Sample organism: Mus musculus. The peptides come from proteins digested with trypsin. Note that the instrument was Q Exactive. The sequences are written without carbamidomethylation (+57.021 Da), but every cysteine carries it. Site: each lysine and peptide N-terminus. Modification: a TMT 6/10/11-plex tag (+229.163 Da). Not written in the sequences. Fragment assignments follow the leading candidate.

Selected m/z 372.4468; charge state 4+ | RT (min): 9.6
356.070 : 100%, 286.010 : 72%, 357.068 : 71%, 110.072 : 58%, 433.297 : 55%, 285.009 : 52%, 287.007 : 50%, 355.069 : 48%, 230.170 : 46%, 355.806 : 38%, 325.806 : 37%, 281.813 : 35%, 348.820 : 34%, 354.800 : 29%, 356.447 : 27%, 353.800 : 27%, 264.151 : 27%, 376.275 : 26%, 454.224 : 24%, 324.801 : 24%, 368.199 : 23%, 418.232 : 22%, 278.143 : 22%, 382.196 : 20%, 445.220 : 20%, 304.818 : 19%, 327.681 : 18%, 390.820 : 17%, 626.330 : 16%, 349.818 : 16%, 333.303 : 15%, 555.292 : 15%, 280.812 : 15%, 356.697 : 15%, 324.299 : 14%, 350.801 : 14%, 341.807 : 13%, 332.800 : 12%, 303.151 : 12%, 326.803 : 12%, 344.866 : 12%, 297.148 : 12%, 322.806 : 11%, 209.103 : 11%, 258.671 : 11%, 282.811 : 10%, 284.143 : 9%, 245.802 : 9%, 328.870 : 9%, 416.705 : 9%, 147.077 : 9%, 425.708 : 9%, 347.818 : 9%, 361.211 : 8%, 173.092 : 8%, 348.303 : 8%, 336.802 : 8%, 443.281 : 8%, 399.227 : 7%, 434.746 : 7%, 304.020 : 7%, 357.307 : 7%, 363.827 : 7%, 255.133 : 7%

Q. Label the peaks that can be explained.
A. [(376.275, "y1 +K"), (433.297, "y2 +G"), (361.211, "b1 +M"), (418.232, "b2 +G"), (555.292, "b3 +H"), (626.330, "b4 +A"), (382.196, "b5 2+ +H"), (255.133, "b5 3+"), (425.708, "b6 2+ +S"), (284.143, "b6 3+"), (454.224, "b7 2+ +G"), (303.151, "b7 3+"), (416.705, "b6-H2O 2+"), (445.220, "b7-H2O 2+"), (356.447, "parent-CH4SO 4+"), (110.072, "Imm-H"), (230.170, "tag ion"), (356.697, "parent-CH4SO 4+ iso1")]

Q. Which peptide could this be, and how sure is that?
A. MGHAHSGM(+15.99)GK
Reliability: near certain, 99%
Other possibilities: n/a

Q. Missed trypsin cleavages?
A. No.

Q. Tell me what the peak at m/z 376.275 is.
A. The ion y1 accounts for m/z 376.275: the last residue (K), charge 1+.

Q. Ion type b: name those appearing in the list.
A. b1, b2, b3, b4, b5, b6 and b7.

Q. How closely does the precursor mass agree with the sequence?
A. The deviation from the calculated m/z of 372.4469 is -0.4 ppm.